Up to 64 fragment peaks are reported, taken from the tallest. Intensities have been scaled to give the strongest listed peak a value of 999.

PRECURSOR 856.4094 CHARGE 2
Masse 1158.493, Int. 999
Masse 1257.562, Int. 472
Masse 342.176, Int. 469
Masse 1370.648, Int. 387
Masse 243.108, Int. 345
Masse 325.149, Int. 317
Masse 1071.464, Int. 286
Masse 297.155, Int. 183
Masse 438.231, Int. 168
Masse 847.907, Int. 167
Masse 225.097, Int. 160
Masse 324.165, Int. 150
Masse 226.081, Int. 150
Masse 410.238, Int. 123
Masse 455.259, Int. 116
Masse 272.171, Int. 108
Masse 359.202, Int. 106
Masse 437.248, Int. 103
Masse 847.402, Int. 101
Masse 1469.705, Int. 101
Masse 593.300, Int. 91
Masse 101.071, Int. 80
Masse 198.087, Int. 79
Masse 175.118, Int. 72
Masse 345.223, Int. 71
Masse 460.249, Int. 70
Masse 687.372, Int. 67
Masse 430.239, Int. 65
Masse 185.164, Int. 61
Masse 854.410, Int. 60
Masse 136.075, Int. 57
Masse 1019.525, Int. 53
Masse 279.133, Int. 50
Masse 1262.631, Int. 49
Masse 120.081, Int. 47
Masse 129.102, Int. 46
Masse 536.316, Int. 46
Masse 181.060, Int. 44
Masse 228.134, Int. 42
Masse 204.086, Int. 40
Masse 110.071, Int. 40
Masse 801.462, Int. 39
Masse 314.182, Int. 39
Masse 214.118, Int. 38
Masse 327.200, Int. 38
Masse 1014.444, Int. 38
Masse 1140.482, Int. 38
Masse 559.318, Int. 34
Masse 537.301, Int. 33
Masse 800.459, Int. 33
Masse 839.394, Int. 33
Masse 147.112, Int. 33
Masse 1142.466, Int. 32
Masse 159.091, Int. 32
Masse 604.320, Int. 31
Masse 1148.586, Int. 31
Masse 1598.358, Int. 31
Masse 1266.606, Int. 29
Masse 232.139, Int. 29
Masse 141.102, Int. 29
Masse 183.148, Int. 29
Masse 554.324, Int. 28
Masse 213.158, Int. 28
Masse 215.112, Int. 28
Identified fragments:
y1: 175.118
y2: 272.171
y3: 359.202
y4: 430.239
y5: 593.300
y7: 854.410
y8: 1014.444
y9: 1071.464
y10: 1158.493
y11: 1257.562
y12: 1370.648
y13: 1469.705
b2: 243.108
b3: 342.176
b4: 455.259
b5: 554.324
y10-H2O: 1140.482
b2-H2O: 225.097
b2-NH3: 226.081
b3-H2O: 324.165
b3-NH3: 325.149
b4-H2O: 437.248
b4-NH3: 438.231
b5-H2O: 536.316
b5-NH3: 537.301
a1: 101.071
a2: 215.112
a3: 314.182
precursor-H2O++: 847.402
VL-CO internal: 185.164
VL internal: 213.158
NV internal: 214.118
NVL internal: 327.200
imm(F): 120.081
imm(Y): 136.075
precursor-H2O++ 13C: 847.907
Peptide candidates:
- QNVLVSGC[Carbamidomethyl]NFYASPR [good]
Mods: carbamidomethylation on C8; Formula: C74H114N22O23S; Monoisotopic mass: 1710.8148 Da; Precursor error: -6.2 ppm; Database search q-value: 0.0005; Measured neutral mass: 1710.804 Da; Order taken from the database: Q1-N2, N9-F10

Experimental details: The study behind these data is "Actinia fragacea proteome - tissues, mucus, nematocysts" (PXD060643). Biological source: Actinia fragacea. The sample: extract: SDT buffer protein extract, trypsin digest. Protease: trypsin. Measured on Q Exactive HF.